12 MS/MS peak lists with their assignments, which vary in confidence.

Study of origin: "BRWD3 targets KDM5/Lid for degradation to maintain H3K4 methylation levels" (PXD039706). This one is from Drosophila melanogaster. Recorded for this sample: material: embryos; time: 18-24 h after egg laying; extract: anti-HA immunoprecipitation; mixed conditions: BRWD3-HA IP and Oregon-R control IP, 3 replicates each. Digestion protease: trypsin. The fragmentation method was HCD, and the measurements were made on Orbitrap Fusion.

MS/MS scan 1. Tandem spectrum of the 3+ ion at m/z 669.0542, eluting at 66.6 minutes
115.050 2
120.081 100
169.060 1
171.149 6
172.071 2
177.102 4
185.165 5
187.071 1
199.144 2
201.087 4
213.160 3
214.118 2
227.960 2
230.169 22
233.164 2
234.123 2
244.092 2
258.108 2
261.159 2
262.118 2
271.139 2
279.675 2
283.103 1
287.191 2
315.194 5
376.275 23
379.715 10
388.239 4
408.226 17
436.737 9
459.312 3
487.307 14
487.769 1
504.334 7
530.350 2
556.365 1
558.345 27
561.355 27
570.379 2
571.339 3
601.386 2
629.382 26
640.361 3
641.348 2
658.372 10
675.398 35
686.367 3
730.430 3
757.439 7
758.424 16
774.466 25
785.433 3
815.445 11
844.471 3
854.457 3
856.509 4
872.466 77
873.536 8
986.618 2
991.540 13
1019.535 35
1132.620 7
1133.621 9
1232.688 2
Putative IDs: {"[TMT6plex]-GTVAAEGGFLVVNGQK[TMT6plex]": 0.99}
Annotated peaks: 120.081 immonium F; 872.466 b8; 1019.535 b9; 675.398 y4; 558.345 b4; 561.355 y3; 629.382 b5; 774.466 y5; 376.275 y1; 230.169 whole tag; 758.424 b6; 487.307 b3; 991.540 a9; 815.445 b7; 658.372 y4-NH3; 1133.621 b10 iso1; 873.536 y6; 504.334 y2; 757.439 y5-NH3; 1132.620 b10; 171.149 internal VV-CO; 185.165 internal LV-CO; 388.239 b2; 201.087 internal AE; 856.509 y6-NH3; 854.457 b8-H2O; 844.471 a8; 459.312 a3; 213.160 internal LV; 730.430 a6; 172.071 internal NG; 258.108 internal AEG; 214.118 internal VN; 601.386 a5; 530.350 a4; 244.092 internal EGG; 986.618 y7; 287.191 b1; 233.164 internal FL-CO; 271.139 internal VNG; 261.159 internal FL; 115.050 internal GG; 262.118 internal GGF; 199.144 internal VV; 187.071 internal EG; 169.060 internal EG-H2O

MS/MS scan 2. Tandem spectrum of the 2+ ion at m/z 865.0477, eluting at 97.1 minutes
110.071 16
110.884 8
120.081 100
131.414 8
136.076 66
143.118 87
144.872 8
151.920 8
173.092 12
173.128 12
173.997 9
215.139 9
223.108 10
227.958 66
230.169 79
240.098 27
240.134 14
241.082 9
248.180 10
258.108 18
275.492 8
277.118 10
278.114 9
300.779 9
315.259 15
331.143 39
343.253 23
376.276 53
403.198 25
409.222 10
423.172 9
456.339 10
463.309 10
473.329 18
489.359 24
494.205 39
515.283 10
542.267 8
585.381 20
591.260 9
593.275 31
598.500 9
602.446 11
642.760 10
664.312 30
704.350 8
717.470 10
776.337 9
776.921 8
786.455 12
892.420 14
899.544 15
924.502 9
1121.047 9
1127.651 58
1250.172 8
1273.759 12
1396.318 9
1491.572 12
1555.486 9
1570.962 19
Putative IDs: {"[TMT6plex]-LLEGGSLLDIIK[TMT6plex]": 0.99}
Annotated peaks: 230.169 whole tag; 1127.651 b9; 376.276 y1; 489.359 y2; 343.253 b1; 585.381 b3; 315.259 a1; 899.544 b7; 786.455 b6; 1273.759 y10; 602.446 y3; 717.470 y4; 456.339 b2

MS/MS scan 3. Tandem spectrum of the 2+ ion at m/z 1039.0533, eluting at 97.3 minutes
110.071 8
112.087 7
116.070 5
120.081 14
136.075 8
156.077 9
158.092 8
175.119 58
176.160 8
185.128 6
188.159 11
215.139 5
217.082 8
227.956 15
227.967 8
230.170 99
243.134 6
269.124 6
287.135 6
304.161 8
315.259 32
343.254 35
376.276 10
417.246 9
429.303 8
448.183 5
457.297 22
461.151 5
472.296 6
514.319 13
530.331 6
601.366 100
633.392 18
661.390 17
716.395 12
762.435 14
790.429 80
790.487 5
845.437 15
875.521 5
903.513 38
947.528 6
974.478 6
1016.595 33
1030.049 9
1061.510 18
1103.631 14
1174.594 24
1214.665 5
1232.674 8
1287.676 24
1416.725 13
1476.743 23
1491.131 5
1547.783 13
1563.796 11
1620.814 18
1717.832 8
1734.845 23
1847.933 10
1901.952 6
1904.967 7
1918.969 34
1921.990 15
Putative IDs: {"[TMT6plex]-LNGFEILSEEDALLER": 0.99}
Annotated peaks: 601.366 y5; 230.170 whole tag; 790.429 b5; 175.119 y1; 903.513 b6; 343.254 b1; 1016.595 b7; 315.259 a1; 1287.676 y11; 1174.594 y10; 1734.845 y15; 1476.743 b11; 457.297 b2; 1061.510 y9; 1620.814 y14; 633.392 a4; 661.390 b4; 845.437 y7; 1103.631 b8; 762.435 a5; 120.081 immonium F; 1416.725 y12; 514.319 b3; 1547.783 b12; 716.395 y6; 1563.796 y13; 1030.049 prec-H2O++; 417.246 y3; 304.161 y2; 429.303 a2; 217.082 internal SE; 158.092 y1-NH3; 1717.832 y15-NH3; 1232.674 b9; 112.087 immonium R-NH3; 185.128 internal AL; 530.331 y4; 243.134 internal EI; 287.135 y2-NH3; 974.478 y8; 875.521 a6; 461.151 internal SEED; 1214.665 b9-H2O; 215.139 internal EI-CO; 448.183 internal NGFE

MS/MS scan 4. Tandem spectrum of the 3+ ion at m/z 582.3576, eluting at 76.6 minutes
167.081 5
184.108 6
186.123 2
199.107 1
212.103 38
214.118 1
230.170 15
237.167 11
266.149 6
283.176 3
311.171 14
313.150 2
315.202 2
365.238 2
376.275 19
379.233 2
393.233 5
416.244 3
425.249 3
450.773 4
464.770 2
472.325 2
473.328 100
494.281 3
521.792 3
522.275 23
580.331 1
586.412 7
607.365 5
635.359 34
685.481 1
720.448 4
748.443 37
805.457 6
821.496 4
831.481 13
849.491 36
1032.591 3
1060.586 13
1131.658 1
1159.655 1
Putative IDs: {"[TMT6plex]-YELLTPNVIPK[TMT6plex]": 0.99}
Annotated peaks: 473.328 y2; 212.103 internal PN; 748.443 b4; 849.491 b5; 635.359 b3; 522.275 b2; 376.275 y1; 230.170 whole tag; 311.171 internal PNV; 831.481 b5-H2O; 1060.586 b7; 237.167 y2++; 586.412 y3; 184.108 internal PN-CO; 607.365 a3; 393.233 b1; 821.496 a5; 720.448 a4; 1032.591 a7; 494.281 a2; 313.150 internal TPN; 186.123 internal NV-CO; 365.238 a1; 685.481 y4; 199.107 internal TP; 1159.655 b8; 1131.658 a8; 214.118 internal NV

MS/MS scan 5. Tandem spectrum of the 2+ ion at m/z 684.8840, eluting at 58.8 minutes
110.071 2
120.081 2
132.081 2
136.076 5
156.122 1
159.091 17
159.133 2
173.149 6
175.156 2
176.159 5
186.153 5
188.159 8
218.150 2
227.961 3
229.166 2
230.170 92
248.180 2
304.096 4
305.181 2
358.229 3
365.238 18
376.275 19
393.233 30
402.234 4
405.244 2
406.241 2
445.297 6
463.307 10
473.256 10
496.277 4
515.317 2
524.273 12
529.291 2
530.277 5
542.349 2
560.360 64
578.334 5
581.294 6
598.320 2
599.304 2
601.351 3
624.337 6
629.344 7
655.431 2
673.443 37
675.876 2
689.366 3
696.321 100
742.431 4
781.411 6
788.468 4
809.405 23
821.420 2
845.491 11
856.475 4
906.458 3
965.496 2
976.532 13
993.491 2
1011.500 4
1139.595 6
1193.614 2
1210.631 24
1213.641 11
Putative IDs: {"[TMT6plex]-YMGDLPSK[TMT6plex]": 0.99}
Annotated peaks: 696.321 b4; 230.170 whole tag; 560.360 y3; 673.443 y4; 393.233 b1; 809.405 b5; 376.275 y1; 365.238 a1; 976.532 y7; 524.273 b2; 845.491 y6; 463.307 y2; 445.297 y2-H2O; 581.294 b3; 781.411 a5; 136.076 immonium Y; 496.277 a2; 304.096 internal MGD; 788.468 y5; 906.458 b6; 675.876 prec-H2O++; 993.491 b7; 542.349 y3-H2O; 965.496 a7; 655.431 y4-H2O

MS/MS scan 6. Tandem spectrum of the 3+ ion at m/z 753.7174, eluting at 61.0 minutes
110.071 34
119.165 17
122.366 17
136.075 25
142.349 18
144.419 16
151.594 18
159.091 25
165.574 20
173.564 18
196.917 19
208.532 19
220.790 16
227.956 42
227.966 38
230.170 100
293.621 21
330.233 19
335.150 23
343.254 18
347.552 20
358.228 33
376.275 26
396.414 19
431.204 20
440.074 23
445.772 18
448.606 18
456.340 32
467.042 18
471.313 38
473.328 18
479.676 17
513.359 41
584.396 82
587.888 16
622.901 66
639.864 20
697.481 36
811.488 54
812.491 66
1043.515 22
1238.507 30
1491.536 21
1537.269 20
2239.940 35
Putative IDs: {"[TMT6plex]-LIGPSNLVEGQSAHYEC[Carbamidomethyl]R": 0.90}
Annotated peaks: 230.170 whole tag; 811.488 b6; 513.359 b3; 110.071 immonium H; 456.340 b2; 136.075 immonium Y; 335.150 y2; 343.254 b1

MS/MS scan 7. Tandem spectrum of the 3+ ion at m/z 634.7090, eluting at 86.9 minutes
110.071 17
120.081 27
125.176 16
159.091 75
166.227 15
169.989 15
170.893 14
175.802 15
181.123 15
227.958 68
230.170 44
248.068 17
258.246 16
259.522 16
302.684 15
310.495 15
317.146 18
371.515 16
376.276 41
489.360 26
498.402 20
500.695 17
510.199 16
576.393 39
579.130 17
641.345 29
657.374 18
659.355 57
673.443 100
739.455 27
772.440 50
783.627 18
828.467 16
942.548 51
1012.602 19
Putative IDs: {"[TMT6plex]-DVQSILGWTPSLK[TMT6plex]": 0.99}
Annotated peaks: 673.443 y4; 159.091 immonium W; 659.355 b4; 942.548 b7; 772.440 b5; 230.170 whole tag; 376.276 y1; 576.393 y3; 641.345 b4-H2O; 489.360 y2

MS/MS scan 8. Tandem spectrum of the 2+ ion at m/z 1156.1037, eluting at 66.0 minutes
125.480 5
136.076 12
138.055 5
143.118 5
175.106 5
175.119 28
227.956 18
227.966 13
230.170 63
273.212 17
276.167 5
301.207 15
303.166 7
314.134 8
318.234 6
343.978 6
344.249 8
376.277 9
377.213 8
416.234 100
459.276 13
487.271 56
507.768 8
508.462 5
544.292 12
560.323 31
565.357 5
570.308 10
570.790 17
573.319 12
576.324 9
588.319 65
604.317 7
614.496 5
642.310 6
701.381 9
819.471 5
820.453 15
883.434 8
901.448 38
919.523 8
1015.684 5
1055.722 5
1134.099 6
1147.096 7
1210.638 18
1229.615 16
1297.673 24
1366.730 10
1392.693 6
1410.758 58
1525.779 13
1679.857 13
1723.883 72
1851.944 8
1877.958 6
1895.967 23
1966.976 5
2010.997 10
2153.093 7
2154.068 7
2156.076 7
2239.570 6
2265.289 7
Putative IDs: {"[TMT6plex]-ADATPTDLSGAYVTATAVTTR": 0.99}
Annotated peaks: 416.234 b2; 1723.883 y17; 588.319 b4; 230.170 whole tag; 1410.758 y14; 487.271 b3; 901.448 b7; 560.323 a4; 175.119 y1; 1297.673 y13; 1895.967 y19; 1210.638 y12; 273.212 a1; 1229.615 b11; 820.453 y8; 301.207 b1; 459.276 a3; 1525.779 y15; 136.076 immonium Y; 2010.997 y20; 570.308 b4-H2O; 314.134 internal PTD; 883.434 b7-H2O; 919.523 y9; 377.213 y3; 1147.096 prec-H2O++; 1392.693 b12; 1877.958 y19-H2O; 276.167 y2

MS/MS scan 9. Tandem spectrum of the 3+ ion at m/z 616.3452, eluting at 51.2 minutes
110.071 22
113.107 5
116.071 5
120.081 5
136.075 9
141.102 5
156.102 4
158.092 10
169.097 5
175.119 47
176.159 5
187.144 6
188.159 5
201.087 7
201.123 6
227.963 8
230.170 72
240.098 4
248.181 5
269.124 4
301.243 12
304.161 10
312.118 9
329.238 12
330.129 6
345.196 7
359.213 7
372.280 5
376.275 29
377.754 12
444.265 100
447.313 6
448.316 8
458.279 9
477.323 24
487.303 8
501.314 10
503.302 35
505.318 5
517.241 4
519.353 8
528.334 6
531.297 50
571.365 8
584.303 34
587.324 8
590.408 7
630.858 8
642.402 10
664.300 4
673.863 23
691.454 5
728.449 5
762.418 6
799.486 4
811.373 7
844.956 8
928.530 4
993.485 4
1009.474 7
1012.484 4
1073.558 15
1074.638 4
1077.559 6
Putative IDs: {"[TMT6plex]-ELDK[TMT6plex]ESADINVR": 0.90}
Annotated peaks: 230.170 whole tag; 175.119 y1; 673.863 b8++; 501.314 y4; 158.092 y1-NH3; 587.324 b3; 630.858 y9++; 359.213 b1

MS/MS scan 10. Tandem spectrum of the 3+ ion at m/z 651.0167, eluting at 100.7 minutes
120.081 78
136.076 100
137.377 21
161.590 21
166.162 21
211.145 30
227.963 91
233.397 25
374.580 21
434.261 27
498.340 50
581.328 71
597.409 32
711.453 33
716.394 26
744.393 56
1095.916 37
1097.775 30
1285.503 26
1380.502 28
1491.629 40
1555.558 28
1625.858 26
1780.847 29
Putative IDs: {"[TMT6plex]-GFFYAFDYNVPLLR": 0.90}
Annotated peaks: 136.076 immonium Y; 120.081 immonium F; 581.328 b3; 744.393 b4; 498.340 y4; 711.453 y6; 597.409 y5; 211.145 internal PL; 434.261 b2; 716.394 a4

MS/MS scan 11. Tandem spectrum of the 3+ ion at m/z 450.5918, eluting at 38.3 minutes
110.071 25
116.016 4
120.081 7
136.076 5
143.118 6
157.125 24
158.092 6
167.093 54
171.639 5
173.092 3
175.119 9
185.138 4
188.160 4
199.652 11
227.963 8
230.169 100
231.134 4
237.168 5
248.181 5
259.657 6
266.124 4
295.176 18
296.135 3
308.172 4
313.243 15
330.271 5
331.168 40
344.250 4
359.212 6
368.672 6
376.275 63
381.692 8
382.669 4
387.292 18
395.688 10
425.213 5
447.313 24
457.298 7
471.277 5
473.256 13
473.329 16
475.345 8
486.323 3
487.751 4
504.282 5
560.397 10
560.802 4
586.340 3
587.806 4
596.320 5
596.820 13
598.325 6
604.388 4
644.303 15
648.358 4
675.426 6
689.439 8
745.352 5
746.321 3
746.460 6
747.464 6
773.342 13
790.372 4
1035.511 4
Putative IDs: {"[TMT6plex]-RC[Carbamidomethyl]DELAK[TMT6plex]": 0.60}
Annotated peaks: 230.169 whole tag; 376.275 y1; 331.168 b3++; 447.313 y2; 644.303 b3-NH3; 773.342 b4-NH3; 395.688 b4++; 560.397 y3; 689.439 y4; 487.751 b6++; 790.372 b4

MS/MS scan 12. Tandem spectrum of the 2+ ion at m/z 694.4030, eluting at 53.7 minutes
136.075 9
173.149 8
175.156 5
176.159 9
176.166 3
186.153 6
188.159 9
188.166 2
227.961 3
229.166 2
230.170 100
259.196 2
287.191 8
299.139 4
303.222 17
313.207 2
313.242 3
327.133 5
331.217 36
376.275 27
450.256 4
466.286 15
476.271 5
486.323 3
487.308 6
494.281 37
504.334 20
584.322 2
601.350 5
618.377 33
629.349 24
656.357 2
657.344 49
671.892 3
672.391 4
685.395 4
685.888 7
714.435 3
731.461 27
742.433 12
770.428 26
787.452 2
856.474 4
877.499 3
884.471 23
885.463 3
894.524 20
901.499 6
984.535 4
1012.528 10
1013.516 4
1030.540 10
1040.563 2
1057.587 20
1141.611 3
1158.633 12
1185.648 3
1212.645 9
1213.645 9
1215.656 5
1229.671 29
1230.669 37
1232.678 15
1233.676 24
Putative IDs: {"[TMT6plex]-TYYLNQK[TMT6plex]": 0.99}
Annotated peaks: 230.170 whole tag; 657.344 b3; 494.281 b2; 331.217 b1; 618.377 y3; 376.275 y1; 731.461 y4; 770.428 b4; 629.349 a3; 884.471 b5; 504.334 y2; 894.524 y5; 1057.587 y6; 303.222 a1; 466.286 a2; 742.433 a4; 1012.528 b6; 136.075 immonium Y; 685.888 prec-NH3++; 487.308 y2-NH3; 327.133 internal YY; 601.350 y3-NH3; 476.271 b2-H2O; 685.395 prec-H2O++; 856.474 a5; 984.535 a6; 299.139 internal YY-CO; 877.499 y5-NH3; 486.323 y2-H2O; 714.435 y4-NH3; 1040.563 y6-NH3